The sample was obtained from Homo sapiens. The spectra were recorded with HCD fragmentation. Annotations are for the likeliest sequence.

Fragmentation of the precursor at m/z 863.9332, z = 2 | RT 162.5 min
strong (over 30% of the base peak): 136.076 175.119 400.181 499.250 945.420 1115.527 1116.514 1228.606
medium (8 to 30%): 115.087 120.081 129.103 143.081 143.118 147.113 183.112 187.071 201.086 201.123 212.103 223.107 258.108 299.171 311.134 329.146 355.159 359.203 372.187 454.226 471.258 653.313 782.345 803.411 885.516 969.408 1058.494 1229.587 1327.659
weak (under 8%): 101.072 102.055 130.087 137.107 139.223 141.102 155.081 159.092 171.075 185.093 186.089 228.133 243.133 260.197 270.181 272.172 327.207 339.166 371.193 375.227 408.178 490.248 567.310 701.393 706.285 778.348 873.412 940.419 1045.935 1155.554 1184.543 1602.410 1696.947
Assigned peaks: y(1) 147.113, y(2) 260.197, y(3) 375.227, y(4) 490.248, y(5) 653.313, y(6) 782.345, y(7) 945.420, y(8) 1058.494, y(9) 1115.527, y(10) 1228.606, y(11) 1327.659, b(2) 143.081, b(4) 329.146, b(5) 400.181, b(6) 499.250, y(1)-H2O 129.103, y(1)-NH3 130.087, b(4)-H2O 311.134, a(2) 115.087, a(5) 372.187, a(6) 471.258, internal EG 187.071, internal AE 201.086, internal GAV 228.133, internal AEG 258.108, internal VLG 270.181, E immonium 102.055, Y immonium 136.076
Ranked matches:
1. AAEGAVLGLYEYDDLK | confident
Theoretical neutral mass: 1725.8461 Da | Mass error: +3.3 ppm | Bond coverage: 13 of 15 | Protein: Cytosol aminopeptidase (LAP3, P28838) | Location: 151-166 | Observed mass: 1725.852 Da | Order taken from the database: E3-G4